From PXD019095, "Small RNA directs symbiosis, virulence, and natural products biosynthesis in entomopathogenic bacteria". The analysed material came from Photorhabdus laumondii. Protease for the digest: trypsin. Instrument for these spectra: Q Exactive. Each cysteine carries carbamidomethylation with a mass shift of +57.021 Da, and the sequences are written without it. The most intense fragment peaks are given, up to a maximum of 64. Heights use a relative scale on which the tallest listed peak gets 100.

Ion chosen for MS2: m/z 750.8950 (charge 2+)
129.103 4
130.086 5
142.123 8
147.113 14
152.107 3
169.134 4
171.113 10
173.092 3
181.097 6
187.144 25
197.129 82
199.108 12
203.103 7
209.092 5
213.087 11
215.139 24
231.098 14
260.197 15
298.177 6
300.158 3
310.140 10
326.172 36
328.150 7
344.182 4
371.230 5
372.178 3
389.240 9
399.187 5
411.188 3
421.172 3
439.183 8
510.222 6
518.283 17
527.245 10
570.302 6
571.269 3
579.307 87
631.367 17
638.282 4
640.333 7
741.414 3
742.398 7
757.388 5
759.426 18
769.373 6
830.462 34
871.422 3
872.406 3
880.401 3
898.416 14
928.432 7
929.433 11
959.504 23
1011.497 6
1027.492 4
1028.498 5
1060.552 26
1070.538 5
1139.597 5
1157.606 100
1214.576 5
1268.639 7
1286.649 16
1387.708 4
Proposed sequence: LTEPTEAQIEEIK
Confidence: high, 99%
Lower-ranked matches: none found
Elemental formula: C65H109N15O25; Precursor mass error: +2.4 ppm; Cleavages seen: 12 of 12; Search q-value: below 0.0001; Organism: Photorhabdus laumondii; Order not fixed by the main ion series: none
Fragment annotation:
129.103 4 y1-H2O
130.086 5 y1-NH3
142.123 8 unassigned
147.113 14 y1
152.107 3 unassigned
169.134 4 unassigned
171.113 10 int PT-CO
173.092 3 unassigned
181.097 6 int PT-H2O
187.144 25 a2
197.129 82 b2-H2O
199.108 12 int PT
203.103 7 int TE-CO
209.092 5 unassigned
213.087 11 int TE-H2O
215.139 24 b2
231.098 14 int TE
260.197 15 y2
298.177 6 unassigned
300.158 3 unassigned
310.140 10 int TEP-H2O
326.172 36 b3-H2O
328.150 7 int TEP
344.182 4 b3
371.230 5 y3-H2O
372.178 3 int IEE
389.240 9 y3
399.187 5 int PTEA
411.188 3 unassigned
421.172 3 unassigned
439.183 8 unassigned
510.222 6 unassigned
518.283 17 y4
527.245 10 int PTEAQ
570.302 6 y10-H2O++
571.269 3 unassigned
579.307 87 y10++
631.367 17 y5
638.282 4 unassigned
640.333 7 int PTEAQI
741.414 3 y6-H2O
742.398 7 unassigned
757.388 5 unassigned
759.426 18 y6
769.373 6 unassigned
830.462 34 y7
871.422 3 unassigned
872.406 3 unassigned
880.401 3 unassigned
898.416 14 unassigned
928.432 7 unassigned
929.433 11 unassigned
959.504 23 y8
1011.497 6 unassigned
1027.492 4 unassigned
1028.498 5 unassigned
1060.552 26 y9
1070.538 5 unassigned
1139.597 5 y10-H2O
1157.606 100 y10
1214.576 5 unassigned
1268.639 7 y11-H2O
1286.649 16 y11
1387.708 4 y12